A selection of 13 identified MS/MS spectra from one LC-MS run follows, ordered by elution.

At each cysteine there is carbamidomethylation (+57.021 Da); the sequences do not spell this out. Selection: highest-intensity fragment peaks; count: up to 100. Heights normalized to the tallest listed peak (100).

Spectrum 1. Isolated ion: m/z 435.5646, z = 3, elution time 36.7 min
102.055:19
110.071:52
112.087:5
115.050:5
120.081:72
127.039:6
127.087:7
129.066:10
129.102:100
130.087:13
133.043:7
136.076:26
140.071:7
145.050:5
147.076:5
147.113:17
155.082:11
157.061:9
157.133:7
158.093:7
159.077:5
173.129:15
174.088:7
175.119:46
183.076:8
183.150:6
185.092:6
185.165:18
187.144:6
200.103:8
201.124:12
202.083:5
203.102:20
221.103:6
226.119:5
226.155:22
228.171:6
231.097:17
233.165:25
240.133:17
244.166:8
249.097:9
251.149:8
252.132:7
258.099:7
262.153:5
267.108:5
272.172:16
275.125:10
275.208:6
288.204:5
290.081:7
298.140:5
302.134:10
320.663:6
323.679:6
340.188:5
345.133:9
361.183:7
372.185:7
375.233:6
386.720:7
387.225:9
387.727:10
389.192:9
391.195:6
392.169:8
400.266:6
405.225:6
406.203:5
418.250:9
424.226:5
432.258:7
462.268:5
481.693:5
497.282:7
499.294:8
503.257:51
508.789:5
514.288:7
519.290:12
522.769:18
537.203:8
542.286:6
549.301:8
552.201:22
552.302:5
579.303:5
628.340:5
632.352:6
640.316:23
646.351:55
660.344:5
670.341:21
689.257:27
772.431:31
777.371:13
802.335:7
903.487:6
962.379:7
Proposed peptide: FLGPIHHPSSGR (confidence 0.99)
PTMs: none
Monoisotopic mass: 1303.6786 Da
Matched intensity: 28%
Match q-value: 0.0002
From protein: RRM domain-containing protein (DPMN_082958, A0A9D4BJC0)
Assignments:
110.07	H immonium
112.09	R-NH3 immonium
120.08	F immonium
158.09	y1-NH3
175.12	y1
233.17	a2
252.13	y5 2+
320.66	y6 2+
389.19	y7 2+
405.23	internal GPIH
406.20	y4
503.26	y5
522.77	y10 2+
579.30	y11 2+
640.32	y6
777.37	y7
Another precursor seems to contribute: IVECIHCGCR, 3+, precursor 435.20. Ions: y3 392.17, y4 552.20, y5 689.26, y7 962.38

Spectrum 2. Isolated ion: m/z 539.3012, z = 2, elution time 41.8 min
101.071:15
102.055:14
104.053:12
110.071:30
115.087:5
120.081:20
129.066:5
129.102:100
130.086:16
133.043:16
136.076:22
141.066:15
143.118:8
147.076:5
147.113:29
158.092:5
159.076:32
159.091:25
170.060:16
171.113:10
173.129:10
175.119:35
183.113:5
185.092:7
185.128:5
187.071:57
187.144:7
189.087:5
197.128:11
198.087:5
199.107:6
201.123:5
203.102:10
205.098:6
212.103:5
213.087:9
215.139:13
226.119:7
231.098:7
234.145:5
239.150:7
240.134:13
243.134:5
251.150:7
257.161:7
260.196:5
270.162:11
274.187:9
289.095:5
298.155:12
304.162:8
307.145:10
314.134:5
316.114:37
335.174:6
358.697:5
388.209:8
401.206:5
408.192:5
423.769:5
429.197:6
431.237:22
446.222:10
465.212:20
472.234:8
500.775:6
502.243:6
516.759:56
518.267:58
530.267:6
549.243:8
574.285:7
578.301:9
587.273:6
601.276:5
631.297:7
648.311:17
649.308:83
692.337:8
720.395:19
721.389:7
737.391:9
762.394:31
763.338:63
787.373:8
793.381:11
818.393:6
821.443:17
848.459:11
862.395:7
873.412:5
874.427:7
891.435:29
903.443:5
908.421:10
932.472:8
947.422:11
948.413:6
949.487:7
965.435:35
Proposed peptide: KQTPSEFLK (confidence 0.90)
PTMs: none
Monoisotopic mass: 1076.5866 Da
Matched intensity: 20%
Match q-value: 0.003
From protein: U6 snRNA-associated Sm-like protein LSm6 (DPMN_114666, A0A9D4KJY5)
Assignments:
101.07	Q immonium
102.06	E immonium
120.08	F immonium
129.10	y1-H2O
130.09	y1-NH3
147.11	y1
239.15	b2-H2O
240.13	b2-NH3
257.16	b2
260.20	y2
720.40	y6
818.39	b7
821.44	y7
932.47	y8-NH3
949.49	y8
Another precursor seems to contribute: GEEIMSGAQR, 2+, precursor 539.25. Ions: y1 175.12, b2 187.07, b3 316.11, b4 429.20, y4 431.24, y5 518.27, y6 649.31, y7 762.39, y8 891.44

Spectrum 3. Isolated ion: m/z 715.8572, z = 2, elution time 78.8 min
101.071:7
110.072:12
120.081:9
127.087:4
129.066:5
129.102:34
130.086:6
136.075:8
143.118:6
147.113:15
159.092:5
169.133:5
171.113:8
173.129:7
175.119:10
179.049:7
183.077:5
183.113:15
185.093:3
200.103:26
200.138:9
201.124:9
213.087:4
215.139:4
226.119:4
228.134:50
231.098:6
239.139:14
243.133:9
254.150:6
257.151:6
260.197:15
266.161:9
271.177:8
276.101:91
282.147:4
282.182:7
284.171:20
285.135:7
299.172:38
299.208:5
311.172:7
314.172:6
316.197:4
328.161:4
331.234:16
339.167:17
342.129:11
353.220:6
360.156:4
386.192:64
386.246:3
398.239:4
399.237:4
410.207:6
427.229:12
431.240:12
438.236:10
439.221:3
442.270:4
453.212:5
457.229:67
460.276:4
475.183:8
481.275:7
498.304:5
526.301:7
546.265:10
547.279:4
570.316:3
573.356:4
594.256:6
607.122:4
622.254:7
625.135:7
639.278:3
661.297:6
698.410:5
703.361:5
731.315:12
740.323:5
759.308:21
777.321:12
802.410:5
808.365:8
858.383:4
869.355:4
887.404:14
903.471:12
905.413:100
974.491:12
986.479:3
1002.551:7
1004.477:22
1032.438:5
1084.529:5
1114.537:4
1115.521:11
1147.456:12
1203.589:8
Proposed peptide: GAVAQVPFDDFHK (confidence 0.99)
PTMs: none
Monoisotopic mass: 1429.6990 Da
Matched intensity: 43%
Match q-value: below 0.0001
Assignments:
101.07	a2
110.07	H immonium
120.08	F immonium
129.07	b2
129.10	y1-H2O
130.09	y1-NH3
147.11	y1
200.14	a3
228.13	b3
266.16	y2-H2O
271.18	a4
284.17	y2
299.17	b4
360.16	internal PFD
398.24	internal VAQV
399.24	a5
410.21	b5-NH3
427.23	b5
431.24	y3
453.21	y7 2+
475.18	internal PFDD
498.30	a6
526.30	b6
546.27	y4
622.25	internal PFDDF
661.30	y5
759.31	internal PFDDFH
808.37	y6
887.40	y7-H2O
905.41	y7
986.48	y8-H2O
1004.48	y8
1114.54	y9-H2O
1115.52	y9-NH3
1203.59	y10

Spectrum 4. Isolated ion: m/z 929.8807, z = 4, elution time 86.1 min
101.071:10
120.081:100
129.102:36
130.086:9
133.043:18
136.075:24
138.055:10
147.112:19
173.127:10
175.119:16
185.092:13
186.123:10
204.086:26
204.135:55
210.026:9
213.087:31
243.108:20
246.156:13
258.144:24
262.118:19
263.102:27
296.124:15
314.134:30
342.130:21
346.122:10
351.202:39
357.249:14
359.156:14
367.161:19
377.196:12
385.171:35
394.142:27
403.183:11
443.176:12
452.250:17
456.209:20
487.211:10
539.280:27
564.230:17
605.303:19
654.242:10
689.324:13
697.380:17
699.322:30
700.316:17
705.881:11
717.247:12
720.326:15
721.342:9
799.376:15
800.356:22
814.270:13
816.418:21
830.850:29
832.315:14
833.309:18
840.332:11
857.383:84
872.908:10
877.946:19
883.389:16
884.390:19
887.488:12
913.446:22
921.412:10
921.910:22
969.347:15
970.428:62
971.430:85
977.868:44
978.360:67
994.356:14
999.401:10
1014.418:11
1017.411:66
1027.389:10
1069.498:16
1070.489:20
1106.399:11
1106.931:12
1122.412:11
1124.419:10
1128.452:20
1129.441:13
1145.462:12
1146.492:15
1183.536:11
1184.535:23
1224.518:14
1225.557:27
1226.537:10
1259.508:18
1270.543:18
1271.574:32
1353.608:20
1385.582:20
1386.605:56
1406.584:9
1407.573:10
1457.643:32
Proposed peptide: SGIPDETCNNYQAKDQDCDVFNQCGTCSTFGK (confidence 0.90)
PTMs: only the fixed ones
Monoisotopic mass: 3715.4920 Da
Matched intensity: 35%
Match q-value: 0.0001
From protein: cathepsin X (DPMN_097718, A0A9D4LAR8)
Assignments:
101.07	Q immonium
120.08	F immonium
129.10	y1-H2O
130.09	y1-NH3
133.04	C(cam) immonium
136.08	Y immonium
147.11	y1
186.12	y2-H2O
204.14	y2
258.14	b3
342.13	internal PDE
346.12	internal DET
351.20	y3
443.18	internal PDET
452.25	y4
487.21	internal KDQD
539.28	y5
564.23	y10-H2O 2+
699.32	y6
700.32	b7
717.25	internal PDETCN
800.36	y7
857.38	y8
999.40	y9-H2O
1017.41	y9
1128.45	y10-NH3
1145.46	y10
1224.52	y21-H2O 2+
1259.51	y11
1406.58	y12

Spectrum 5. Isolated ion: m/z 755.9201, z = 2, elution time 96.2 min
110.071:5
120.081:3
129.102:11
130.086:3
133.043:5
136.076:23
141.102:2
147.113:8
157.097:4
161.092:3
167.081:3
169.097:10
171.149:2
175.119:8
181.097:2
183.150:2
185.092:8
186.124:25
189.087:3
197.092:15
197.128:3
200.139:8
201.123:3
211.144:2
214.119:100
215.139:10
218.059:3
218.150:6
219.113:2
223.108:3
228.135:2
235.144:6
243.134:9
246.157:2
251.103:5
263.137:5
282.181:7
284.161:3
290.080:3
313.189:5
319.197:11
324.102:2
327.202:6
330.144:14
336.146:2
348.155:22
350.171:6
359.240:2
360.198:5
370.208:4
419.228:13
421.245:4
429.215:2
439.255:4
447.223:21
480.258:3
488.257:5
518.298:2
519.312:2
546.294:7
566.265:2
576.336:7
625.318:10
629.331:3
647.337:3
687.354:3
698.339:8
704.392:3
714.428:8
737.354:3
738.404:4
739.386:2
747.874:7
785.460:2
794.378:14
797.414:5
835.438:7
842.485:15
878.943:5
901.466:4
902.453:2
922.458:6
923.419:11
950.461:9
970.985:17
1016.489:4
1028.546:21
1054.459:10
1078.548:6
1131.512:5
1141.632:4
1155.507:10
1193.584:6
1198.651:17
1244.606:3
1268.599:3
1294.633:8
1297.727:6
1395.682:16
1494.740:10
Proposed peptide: NVVGLGEGAGANILAR (confidence 0.99)
PTMs: none
Monoisotopic mass: 1509.8263 Da
Matched intensity: 32%
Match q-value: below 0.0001
Assignments:
175.12	y1
186.12	a2
197.09	b2-NH3
214.12	b2
228.14	internal GLG
246.16	y2
313.19	b3
359.24	y3
370.21	b4
714.43	y7
785.46	y8
797.41	b9
842.49	y9
1028.55	y11
1141.63	y12
1198.65	y13
1297.73	y14
Another precursor seems to contribute: VNLPSYVVTTDKDMQGSITAK, 3+, precursor 756.39. Ions: y1 147.11, y2 218.15, y3 319.20, b3 327.20, y5 519.31, y6 576.34, y7 704.39, y8 835.44, y9 950.46, y11 1193.58, y12 1294.63, y13 1395.68, y14 1494.74

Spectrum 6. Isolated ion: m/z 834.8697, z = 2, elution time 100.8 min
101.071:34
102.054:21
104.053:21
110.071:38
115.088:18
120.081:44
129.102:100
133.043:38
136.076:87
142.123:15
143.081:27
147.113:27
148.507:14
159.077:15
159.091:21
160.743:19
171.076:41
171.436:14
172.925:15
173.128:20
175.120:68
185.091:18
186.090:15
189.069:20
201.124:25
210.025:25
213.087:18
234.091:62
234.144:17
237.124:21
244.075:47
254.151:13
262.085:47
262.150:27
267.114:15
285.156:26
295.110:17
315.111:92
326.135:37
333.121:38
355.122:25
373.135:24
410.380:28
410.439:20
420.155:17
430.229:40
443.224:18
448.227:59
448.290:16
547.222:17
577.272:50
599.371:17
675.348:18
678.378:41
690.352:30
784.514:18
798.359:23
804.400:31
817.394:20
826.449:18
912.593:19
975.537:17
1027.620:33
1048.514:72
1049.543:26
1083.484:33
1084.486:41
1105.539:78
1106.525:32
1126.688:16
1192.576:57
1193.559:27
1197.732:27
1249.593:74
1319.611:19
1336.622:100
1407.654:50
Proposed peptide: CTASGSGPFNIEWSR (confidence 0.90)
PTMs: only the fixed ones
Monoisotopic mass: 1667.7362 Da
Matched intensity: 46%
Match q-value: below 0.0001
From protein: Basement membrane-specific heparan sulfate proteoglycan core protein (DPMN_129146, A0A9D4H579)
Assignments:
102.05	E immonium
120.08	F immonium
133.04	a1
159.08	internal AS
159.09	W immonium
175.12	y1
234.09	a2
244.08	b2-H2O
262.09	b2
262.15	y2
315.11	b3-H2O
333.12	b3
420.16	b4
448.23	y3
577.27	y4
690.35	y5
804.40	y6
1048.51	y8
1105.54	y9
1192.58	y10
1249.59	y11
1319.61	y12-NH3
1336.62	y12
1407.65	y13
Another precursor seems to contribute: EDQVAVDKQILAAIR, 2+, precursor 834.97. Ions: b3 373.14, y8 912.59, y9 1027.62, y10 1126.69, y11 1197.73

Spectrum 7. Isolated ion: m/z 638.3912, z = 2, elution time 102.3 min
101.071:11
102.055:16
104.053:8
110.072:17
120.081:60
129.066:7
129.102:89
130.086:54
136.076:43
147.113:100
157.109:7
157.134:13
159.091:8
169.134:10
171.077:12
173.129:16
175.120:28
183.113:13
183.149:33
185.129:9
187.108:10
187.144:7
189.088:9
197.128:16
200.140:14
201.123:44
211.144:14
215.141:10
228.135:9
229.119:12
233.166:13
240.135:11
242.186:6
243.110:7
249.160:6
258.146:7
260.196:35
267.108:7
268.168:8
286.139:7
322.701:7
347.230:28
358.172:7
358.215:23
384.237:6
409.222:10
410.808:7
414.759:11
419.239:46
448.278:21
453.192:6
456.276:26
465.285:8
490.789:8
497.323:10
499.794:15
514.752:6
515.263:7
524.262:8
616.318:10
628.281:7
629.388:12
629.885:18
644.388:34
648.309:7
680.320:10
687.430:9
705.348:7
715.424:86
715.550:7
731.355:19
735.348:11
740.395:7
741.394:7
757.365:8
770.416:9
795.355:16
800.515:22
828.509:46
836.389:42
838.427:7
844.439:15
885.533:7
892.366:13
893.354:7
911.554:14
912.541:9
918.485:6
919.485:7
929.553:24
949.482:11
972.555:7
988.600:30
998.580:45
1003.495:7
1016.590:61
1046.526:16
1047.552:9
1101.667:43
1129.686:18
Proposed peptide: RNILFALTSIK (confidence 0.99)
PTMs: none
Monoisotopic mass: 1274.7711 Da
Matched intensity: 63%
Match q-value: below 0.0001
From protein: Small ribosomal subunit protein uS13 (DPMN_152535, A0A9D4FJ26)
Assignments:
120.08	F immonium
129.10	y1-H2O
130.09	y1-NH3
147.11	y1
157.13	internal AL-CO
171.08	internal TS-H2O
173.13	internal SI-CO
183.11	internal SI-H2O
185.13	internal AL
187.14	internal LT-CO
189.09	internal TS
197.13	internal LT-H2O
200.14	internal NI-CO
201.12	internal SI
215.14	internal LT
228.14	internal NI
242.19	y2-H2O
260.20	y2
322.70	b5 2+
347.23	y3
358.22	b6 2+
384.24	b3
414.76	b7 2+
448.28	y4
456.28	b8-H2O 2+
465.29	b8 2+
497.32	b4
499.79	b9-H2O 2+
629.39	prec-H2O 2+
629.89	prec-NH3 2+
644.39	b5
687.43	a6
715.42	b6
800.52	a7
828.51	b7
911.55	b8-H2O
912.54	b8-NH3
929.55	b8
988.60	y9-NH3
998.58	b9-H2O
1016.59	b9
1101.67	y10-H2O
1129.69	b10

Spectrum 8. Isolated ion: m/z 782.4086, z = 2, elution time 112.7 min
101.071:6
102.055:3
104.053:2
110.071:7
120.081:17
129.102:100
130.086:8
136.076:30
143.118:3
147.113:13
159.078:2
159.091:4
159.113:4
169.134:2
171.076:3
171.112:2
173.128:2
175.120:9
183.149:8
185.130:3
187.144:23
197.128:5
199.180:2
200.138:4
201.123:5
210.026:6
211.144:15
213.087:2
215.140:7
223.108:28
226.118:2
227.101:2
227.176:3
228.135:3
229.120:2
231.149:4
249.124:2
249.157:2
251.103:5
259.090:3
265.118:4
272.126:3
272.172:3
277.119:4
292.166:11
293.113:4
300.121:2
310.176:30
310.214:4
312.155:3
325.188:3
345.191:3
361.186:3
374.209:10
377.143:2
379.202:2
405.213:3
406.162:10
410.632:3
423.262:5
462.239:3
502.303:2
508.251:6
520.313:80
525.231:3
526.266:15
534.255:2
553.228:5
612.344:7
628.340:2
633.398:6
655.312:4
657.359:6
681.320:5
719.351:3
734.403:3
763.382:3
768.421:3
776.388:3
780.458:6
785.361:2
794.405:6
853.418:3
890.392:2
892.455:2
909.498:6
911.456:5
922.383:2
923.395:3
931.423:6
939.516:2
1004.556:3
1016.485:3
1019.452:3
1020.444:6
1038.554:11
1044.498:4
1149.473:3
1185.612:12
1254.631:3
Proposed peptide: SYKFEEFIPLYK (confidence 0.99)
PTMs: none
Monoisotopic mass: 1562.8021 Da
Matched intensity: 67%
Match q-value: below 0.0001
From protein: Sulfhydryl light chain (DPMN_131755, A0A9D4JBG8)
Assignments:
102.06	E immonium
120.08	F immonium
129.10	y1-H2O
130.09	y1-NH3
136.08	Y immonium
147.11	y1
183.15	internal IP-CO
211.14	internal IP
223.11	a2
249.12	internal FE-CO
251.10	b2
259.09	internal EE
277.12	internal FE
292.17	y2-H2O
310.18	y2
361.19	b3-H2O
374.21	internal PLY
379.20	b3
405.21	internal KFE
406.16	internal FEE
423.26	y3
502.30	y4-H2O
508.25	b4-H2O
520.31	y4
526.27	b4
534.26	internal KFEE
553.23	internal FEEF
633.40	y5
655.31	b5
657.36	y10 2+
780.46	y6
909.50	y7
931.42	b7
1038.55	y8
1044.50	b8
1185.61	y9
1254.63	b10

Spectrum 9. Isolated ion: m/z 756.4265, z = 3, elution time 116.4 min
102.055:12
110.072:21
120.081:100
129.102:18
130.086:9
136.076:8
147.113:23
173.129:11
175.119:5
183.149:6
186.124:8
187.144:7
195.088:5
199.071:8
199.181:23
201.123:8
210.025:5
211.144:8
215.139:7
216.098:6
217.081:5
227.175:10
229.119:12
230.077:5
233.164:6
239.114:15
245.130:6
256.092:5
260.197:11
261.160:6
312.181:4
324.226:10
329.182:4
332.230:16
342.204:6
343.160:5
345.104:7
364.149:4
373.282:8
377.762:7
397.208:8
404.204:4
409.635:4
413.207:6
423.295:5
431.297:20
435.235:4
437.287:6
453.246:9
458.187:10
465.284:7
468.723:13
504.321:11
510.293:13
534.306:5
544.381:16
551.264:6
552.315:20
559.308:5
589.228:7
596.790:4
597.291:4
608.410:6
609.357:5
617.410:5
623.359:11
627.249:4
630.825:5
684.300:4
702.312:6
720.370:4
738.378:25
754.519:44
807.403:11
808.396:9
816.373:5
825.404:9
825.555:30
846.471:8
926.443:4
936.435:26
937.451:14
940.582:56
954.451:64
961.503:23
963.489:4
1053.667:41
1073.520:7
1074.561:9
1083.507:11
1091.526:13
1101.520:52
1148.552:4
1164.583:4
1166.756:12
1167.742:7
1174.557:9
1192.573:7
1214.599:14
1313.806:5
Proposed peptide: HTTIVADSEFLLDAPIIVGKK (confidence 0.99)
PTMs: none
Monoisotopic mass: 2266.2573 Da
Matched intensity: 73%
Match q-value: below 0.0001
From protein: Dolichyl-diphosphooligosaccharide--protein glycosyltransferase 48 kDa subunit (DPMN_119533, A0A9D4GLX7)
Assignments:
102.06	E immonium
110.07	H immonium
120.08	F immonium
129.10	y1-H2O
130.09	y1-NH3
147.11	y1
183.15	internal PI-CO
186.12	internal GK
187.14	internal TI-CO
199.07	internal SE-H2O
199.18	internal LL-CO
201.12	internal LD-CO
211.14	internal PI
215.14	internal TI
217.08	internal SE
227.18	internal LL
229.12	internal LD
233.16	internal FL-CO
239.11	b2
261.16	internal FL
312.18	b6 2+
324.23	internal PII
332.23	y3
342.20	internal LLD
364.15	internal SEF
377.76	y7 2+
397.21	internal LDAP
404.20	b8-H2O 2+
413.21	b8 2+
423.30	internal PIIV
431.30	y4
435.24	b4-H2O
453.25	b4
468.72	b9-H2O 2+
534.31	b5-H2O
544.38	y5
551.26	b10 2+
552.32	b5
608.41	internal PIIVGK
720.37	b7-H2O
738.38	b7
754.52	y7
807.40	b8-H2O
825.40	b8
825.56	y8
936.44	b9-H2O
940.58	y9
954.45	b9
1053.67	y10
1073.52	a10
1083.51	b10-H2O
1101.52	b10
1166.76	y11
1214.60	b11

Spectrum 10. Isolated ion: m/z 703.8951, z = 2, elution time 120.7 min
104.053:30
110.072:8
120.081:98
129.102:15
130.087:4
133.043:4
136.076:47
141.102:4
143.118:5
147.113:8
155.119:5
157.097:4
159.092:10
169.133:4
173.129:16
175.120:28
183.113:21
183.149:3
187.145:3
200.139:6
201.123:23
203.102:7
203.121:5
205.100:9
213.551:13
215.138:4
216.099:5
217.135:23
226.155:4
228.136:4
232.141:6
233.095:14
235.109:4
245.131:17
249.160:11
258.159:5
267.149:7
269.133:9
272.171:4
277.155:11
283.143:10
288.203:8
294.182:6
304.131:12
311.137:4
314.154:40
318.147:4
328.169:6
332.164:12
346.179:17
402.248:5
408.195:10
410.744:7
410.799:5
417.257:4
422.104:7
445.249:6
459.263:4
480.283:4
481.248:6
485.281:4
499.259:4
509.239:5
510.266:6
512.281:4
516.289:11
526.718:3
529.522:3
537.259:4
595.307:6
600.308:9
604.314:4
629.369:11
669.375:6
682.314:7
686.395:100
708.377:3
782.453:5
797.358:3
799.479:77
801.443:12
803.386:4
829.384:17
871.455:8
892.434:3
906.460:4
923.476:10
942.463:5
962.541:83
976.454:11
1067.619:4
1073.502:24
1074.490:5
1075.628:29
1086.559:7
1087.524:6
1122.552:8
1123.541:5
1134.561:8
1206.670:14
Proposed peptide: VTMLYLGLNNIR (confidence 0.99)
PTMs: none
Monoisotopic mass: 1405.7752 Da
Matched intensity: 57%
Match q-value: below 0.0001
From protein: Aspartate--tRNA ligase, cytoplasmic (DPMN_074193, A0A9D3YEV3)
Assignments:
104.05	M immonium
136.08	Y immonium
173.13	a2
175.12	y1
183.11	b2-H2O
200.14	internal LN-CO
201.12	b2
205.10	internal TM-CO
217.14	internal ML-CO
228.14	internal LN
233.10	internal TM
245.13	internal ML
249.16	internal LY-CO
277.16	internal LY
288.20	y2
314.15	b3-H2O
328.17	internal TML-H2O
332.16	b3
346.18	internal TML
402.25	y3
408.20	internal MLY
445.25	b4
499.26	y4-NH3
516.29	y4
629.37	y5
669.38	y6-NH3
686.40	y6
782.45	y7-NH3
799.48	y7
962.54	y8
1075.63	y9
1206.67	y10

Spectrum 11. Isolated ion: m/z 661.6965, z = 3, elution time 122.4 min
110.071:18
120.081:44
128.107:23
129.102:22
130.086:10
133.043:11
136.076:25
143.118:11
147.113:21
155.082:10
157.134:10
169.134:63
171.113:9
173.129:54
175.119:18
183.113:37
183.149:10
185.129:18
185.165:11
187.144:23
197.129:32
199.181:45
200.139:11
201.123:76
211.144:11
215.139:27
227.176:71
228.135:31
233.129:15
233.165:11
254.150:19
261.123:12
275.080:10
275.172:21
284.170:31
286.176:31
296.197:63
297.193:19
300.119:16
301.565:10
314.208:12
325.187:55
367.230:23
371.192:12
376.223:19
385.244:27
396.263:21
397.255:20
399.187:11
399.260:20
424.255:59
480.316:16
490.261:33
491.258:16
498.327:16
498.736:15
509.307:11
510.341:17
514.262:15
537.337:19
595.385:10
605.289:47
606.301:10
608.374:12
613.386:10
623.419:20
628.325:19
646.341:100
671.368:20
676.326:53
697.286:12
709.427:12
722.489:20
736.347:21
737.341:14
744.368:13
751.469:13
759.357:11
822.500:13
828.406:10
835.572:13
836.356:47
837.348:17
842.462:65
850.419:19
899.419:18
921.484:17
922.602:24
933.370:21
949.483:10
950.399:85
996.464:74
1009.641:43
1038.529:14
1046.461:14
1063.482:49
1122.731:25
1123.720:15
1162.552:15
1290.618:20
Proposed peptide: SAQNLLNSSILPVPSDVTK (confidence 0.90)
PTMs: none
Monoisotopic mass: 1982.0684 Da
Matched intensity: 10%
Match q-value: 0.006
Assignments:
129.10	y1-H2O
130.09	y1-NH3
147.11	y1
514.26	b5
628.33	y6-H2O
646.34	y6
842.46	y8
Another precursor seems to contribute: VTLSSLVLLIHK, 2+, precursor 661.92. Ions: b2 201.12, y2 284.17, b3 314.21, y3 397.26, y4 510.34, y6 722.49, y7 835.57, y9 1009.64, y10 1122.73

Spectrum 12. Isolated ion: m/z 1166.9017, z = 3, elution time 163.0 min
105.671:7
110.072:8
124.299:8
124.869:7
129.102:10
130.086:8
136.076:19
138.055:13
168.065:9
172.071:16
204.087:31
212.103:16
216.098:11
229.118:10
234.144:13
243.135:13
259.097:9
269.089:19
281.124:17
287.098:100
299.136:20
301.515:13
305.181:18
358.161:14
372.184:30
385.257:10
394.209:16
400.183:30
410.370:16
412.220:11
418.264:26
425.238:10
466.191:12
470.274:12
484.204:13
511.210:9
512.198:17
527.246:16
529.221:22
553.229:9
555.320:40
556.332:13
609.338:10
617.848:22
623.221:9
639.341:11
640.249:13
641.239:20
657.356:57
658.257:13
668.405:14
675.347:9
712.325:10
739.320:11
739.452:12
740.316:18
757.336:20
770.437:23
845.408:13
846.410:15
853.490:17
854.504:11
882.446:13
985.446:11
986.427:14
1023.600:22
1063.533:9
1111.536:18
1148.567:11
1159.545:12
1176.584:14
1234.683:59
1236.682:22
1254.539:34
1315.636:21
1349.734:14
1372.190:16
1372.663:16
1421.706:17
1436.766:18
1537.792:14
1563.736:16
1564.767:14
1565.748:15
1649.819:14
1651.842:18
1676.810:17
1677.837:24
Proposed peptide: DGNLEEVLDYLNGSTDINTSNPNGLNALHLASK (confidence 0.99)
PTMs: none
Monoisotopic mass: 3497.6910 Da
Matched intensity: 48%
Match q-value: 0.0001
From protein: Ankyrin (DPMN_032706, A0A9D4RKC4)
Assignments:
110.07	H immonium
129.10	y1-H2O
130.09	y1-NH3
136.08	Y immonium
172.07	internal GN
212.10	internal NP
216.10	internal NT
229.12	internal EV
234.14	y2
243.14	internal LE
269.09	b3-H2O
281.12	internal SNP-H2O
287.10	b3
299.14	internal SNP
305.18	y3
358.16	internal EEV
400.18	b4
418.26	y4
511.21	b5-H2O
512.20	b5-NH3
529.22	b5
555.32	y5
609.34	y12-NH3 2+
617.85	y12 2+
640.25	b6-H2O
641.24	b6-NH3
658.26	b6
668.41	y6
739.32	b7-H2O
739.45	y7
740.32	b7-NH3
757.34	b7
853.49	y8
985.45	b9
1023.60	y10
1234.68	y12
1676.81	b32 2+

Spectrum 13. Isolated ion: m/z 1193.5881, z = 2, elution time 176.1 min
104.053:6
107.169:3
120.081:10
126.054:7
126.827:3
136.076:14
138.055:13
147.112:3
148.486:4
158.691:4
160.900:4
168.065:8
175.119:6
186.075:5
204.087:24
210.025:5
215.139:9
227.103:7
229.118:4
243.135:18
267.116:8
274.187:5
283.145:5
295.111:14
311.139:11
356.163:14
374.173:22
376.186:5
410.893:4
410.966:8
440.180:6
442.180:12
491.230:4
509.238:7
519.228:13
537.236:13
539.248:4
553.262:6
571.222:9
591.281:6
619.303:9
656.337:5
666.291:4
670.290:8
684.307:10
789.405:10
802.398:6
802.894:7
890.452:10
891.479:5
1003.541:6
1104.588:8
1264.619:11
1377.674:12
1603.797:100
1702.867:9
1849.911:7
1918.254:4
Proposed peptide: EIMYFVPELCTLTGLSEEVR (confidence 0.99)
PTMs: only the fixed ones
Monoisotopic mass: 2385.1596 Da
Matched intensity: 68%
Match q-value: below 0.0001
From protein: Piwi (DPMN_150059, A0A9D4J1P3)
Assignments:
104.05	M immonium
120.08	F immonium
136.08	Y immonium
175.12	y1
215.14	a2
227.10	internal PE
229.12	internal EV
243.14	b2
267.12	internal MY-CO
274.19	y2
283.15	internal YF-CO
295.11	internal MY
311.14	internal YF
356.16	b3-H2O
374.17	b3
442.18	internal MYF
519.23	b4-H2O
537.24	b4
619.30	y5
666.29	b5-H2O
684.31	b5
789.41	y7
802.40	y14 2+
802.89	y14 2+ 13C
890.45	y8
1003.54	y9
1104.59	y10
1264.62	y11
1603.80	y14
1702.87	y15

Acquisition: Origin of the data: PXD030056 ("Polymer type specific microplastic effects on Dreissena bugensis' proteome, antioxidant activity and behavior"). Sample species: Dreissena rostriformis bugensis. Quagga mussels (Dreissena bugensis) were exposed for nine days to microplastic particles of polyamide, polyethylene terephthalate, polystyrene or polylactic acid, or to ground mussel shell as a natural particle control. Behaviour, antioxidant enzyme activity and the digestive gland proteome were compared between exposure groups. Peptides were generated by digestion with trypsin. Instrument for these spectra: Q Exactive HF-X.